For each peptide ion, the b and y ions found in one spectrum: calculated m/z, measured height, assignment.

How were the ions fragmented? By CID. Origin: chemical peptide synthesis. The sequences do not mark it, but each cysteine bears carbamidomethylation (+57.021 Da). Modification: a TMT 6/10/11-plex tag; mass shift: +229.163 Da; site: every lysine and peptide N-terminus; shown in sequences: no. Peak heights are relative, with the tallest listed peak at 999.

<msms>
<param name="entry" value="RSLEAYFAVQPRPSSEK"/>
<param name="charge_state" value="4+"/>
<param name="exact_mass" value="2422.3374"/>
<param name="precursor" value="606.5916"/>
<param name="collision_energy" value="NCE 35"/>
<Mz>237.155 293.697 311.517 343.868 358.219 376.276 386.271 388.721 393.737 419.577 443.256 466.772 473.303 475.269 492.279 505.318 515.298 546.633 548.803 549.977 570.312 579.327 582.328 584.322 586.387 592.350 611.339 613.326 628.862 633.856 640.349 651.021 664.380 679.382 683.364 697.885 715.430 737.914 746.411 776.435 786.467 819.446 824.462 854.965 916.504 919.486 932.536 949.530 976.028 1024.542 1029.589 1096.599 1167.636 1266.704 1394.763</Mz>
<rel>60 70 20 70 320 160 30 80 130 10 10 10 70 290 50 70 380 60 360 330 390 619 20 999 240 280 20 20 260 300 50 30 699 50 50 360 70 330 40 330 80 160 10 340 20 50 60 110 50 60 20 20 20 20 10</rel>
<annotation>"b2^2+" "b3^2+" "y6^3+" "y7^3+" "b4^2+" "y1" "b1" "y5^2+" "b5^2+" "y9^3+" "y10^3+" "y6^2+" "b2" "b6^2+" "y11^3+" "y2" "y7^2+" "y12^3+" "b7^2+" "b12^3+" "y13^3+" "y8^2+" "b13^3+" "b8^2+" "b3" "y3" "b14^3+" "y14^3+" "y9^2+" "b9^2+" "b15^3+" "y15^3+" "y10^2+" "y4" "b16^3+" "b10^2+" "b4" "y11^2+" "b11^2+" "y5" "b5" "y12^2+" "b12^2+" "y13^2+" "b14^2+" "y14^2+" "y6" "b6" "y15^2+" "b16^2+" "y7" "b7" "b8" "b9" "b10"</annotation>
</msms>

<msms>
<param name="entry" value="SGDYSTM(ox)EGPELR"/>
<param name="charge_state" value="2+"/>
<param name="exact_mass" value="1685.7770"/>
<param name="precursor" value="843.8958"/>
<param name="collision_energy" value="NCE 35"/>
<Mz>288.203 489.251 571.320 1116.472 1198.541 1399.589</Mz>
<rel>285 999 714 428 714 285</rel>
<annotation>"y2" "b3" "y5" "b8" "y10" "b11"</annotation>
</msms>

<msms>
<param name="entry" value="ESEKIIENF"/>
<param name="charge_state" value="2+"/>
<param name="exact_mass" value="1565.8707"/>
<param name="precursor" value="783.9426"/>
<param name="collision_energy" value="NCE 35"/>
<Mz>359.213 446.245 466.776 523.318 575.287 579.860 635.340 644.382 701.403 932.545 992.598 1045.629 1121.640 1158.714 1208.672 1287.756</Mz>
<rel>70 20 150 250 90 490 10 939 999 40 70 60 20 50 70 30</rel>
<annotation>"b1" "b2" "b4^2+" "b5^2+" "b3" "b6^2+" "y5" "b7^2+" "b8^2+" "b4" "y6" "b5" "y7" "b6" "y8" "b7"</annotation>
</msms>

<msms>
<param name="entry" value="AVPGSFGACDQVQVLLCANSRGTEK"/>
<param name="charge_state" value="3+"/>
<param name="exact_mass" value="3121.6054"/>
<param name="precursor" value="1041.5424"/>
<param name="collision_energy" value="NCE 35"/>
<Mz>301.207 376.276 400.276 453.764 497.328 546.304 606.366 641.382 663.387 682.861 739.403 788.450 845.472 852.967 902.501 906.521 916.509 966.530 1020.564 1024.044 1076.540 1091.601 1104.059 1168.088 1191.567 1230.620 1241.623 1251.631 1285.139 1309.654 1313.649 1319.625 1362.176 1364.715 1374.176 1411.710 1418.694 1477.799 1576.868 1645.821 1704.926 1932.053</Mz>
<rel>30 60 160 10 10 10 10 20 40 20 40 30 20 40 40 20 30 230 639 150 10 30 30 90 80 30 50 50 50 20 40 20 999 50 90 90 30 40 10 10 20 20</rel>
<annotation>"b1" "y1" "b2" "y6^2+" "b3" "y8^2+" "y3" "b5" "y4" "y10^2+" "y11^2+" "b6" "b7" "y13^2+" "y14^2+" "y6" "b8" "y15^2+" "y7" "y16^2+" "b9" "y8" "y17^2+" "y19^2+" "b10" "b21^2+" "y20^2+" "y9" "y21^2+" "b23^2+" "y22^2+" "b11" "y23^2+" "y10" "b24^2+" "y24^2+" "b12" "y11" "y12" "b14" "y13" "y15"</annotation>
</msms>

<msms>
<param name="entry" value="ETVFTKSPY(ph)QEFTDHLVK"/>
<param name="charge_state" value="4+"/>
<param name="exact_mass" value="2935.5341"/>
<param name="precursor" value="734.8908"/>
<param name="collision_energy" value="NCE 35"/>
<Mz>359.213 363.247 376.276 406.562 420.761 449.249 460.260 471.285 475.344 530.259 544.819 559.329 562.609 582.855 588.428 591.620 609.340 626.371 673.369 674.897 706.397 710.706 725.487 744.389 783.712 793.411 794.884 796.412 807.445 821.406 826.434 840.514 843.411 854.429 860.442 886.927 924.963 941.562 998.497 1049.021 1088.630 1106.534 1164.703 1175.064 1217.673 1251.735</Mz>
<rel>50 230 410 10 40 10 30 60 999 20 170 90 30 390 480 30 30 599 50 20 629 679 619 30 569 80 90 70 100 400 40 50 340 280 150 170 190 40 140 80 80 529 20 10 10 30</rel>
<annotation>"b1" "y4^2+" "y1" "y8^3+" "y5^2+" "y9^3+" "b2" "y6^2+" "y2" "y10^3+" "y7^2+" "b3" "y11^3+" "b6^2+" "y3" "y12^3+" "y8^2+" "b7^2+" "y9^2+" "b8^2+" "b4" "y13^3+" "y4" "y14^3+" "b15^3+" "y15^3+" "y10^2+" "b9^2+" "b5" "b16^3+" "y16^3+" "y5" "y11^2+" "b17^3+" "b10^2+" "y12^2+" "b11^2+" "y6" "b12^2+" "b13^2+" "y7" "b14^2+" "b6" "b15^2+" "y8" "b7"</annotation>
</msms>

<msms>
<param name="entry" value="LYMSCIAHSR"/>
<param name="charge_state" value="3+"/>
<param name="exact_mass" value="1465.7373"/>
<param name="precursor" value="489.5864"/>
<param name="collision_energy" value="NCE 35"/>
<Mz>175.119 200.109 235.627 262.151 292.169 343.254 372.185 399.210 415.701 470.247 481.221 506.318 562.752 583.331 603.304 637.358 646.820 724.390 743.362 830.394 884.421 997.505 1068.542</Mz>
<rel>83 55 83 111 55 28 111 416 111 999 111 278 55 305 111 278 83 111 55 55 250 28 55</rel>
<annotation>"y1" "y3^2+" "y4^2+" "y2" "y5^2+" "b1" "y6^2+" "y3" "y7^2+" "y4" "y8^2+" "b2" "y9^2+" "y5" "b8^2+" "b3" "b9^2+" "b4" "y6" "y7" "b5" "b6" "b7"</annotation>
</msms>

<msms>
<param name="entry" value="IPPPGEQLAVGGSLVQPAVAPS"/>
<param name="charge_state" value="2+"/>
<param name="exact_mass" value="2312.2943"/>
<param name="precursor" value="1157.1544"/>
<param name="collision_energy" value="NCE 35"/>
<Mz>343.254 541.298 669.357 768.425 820.477 881.509 948.535 968.541 1025.563 1061.619 1082.584 1132.656 1181.652 1231.725 1252.690 1288.746 1345.768 1365.774 1432.800 1493.832 1545.884 1644.952 1773.011 1941.101 1971.055</Mz>
<rel>240 410 310 60 30 120 50 20 30 130 360 180 60 999 40 90 70 10 110 10 180 789 939 20 240</rel>
<annotation>"b1" "y6" "y7" "y8" "b6" "y9" "b7" "y10" "y11" "b8" "y12" "b9" "y13" "b10" "y14" "b11" "b12" "y15" "b13" "y16" "b14" "b15" "b16" "b18" "y21"</annotation>
</msms>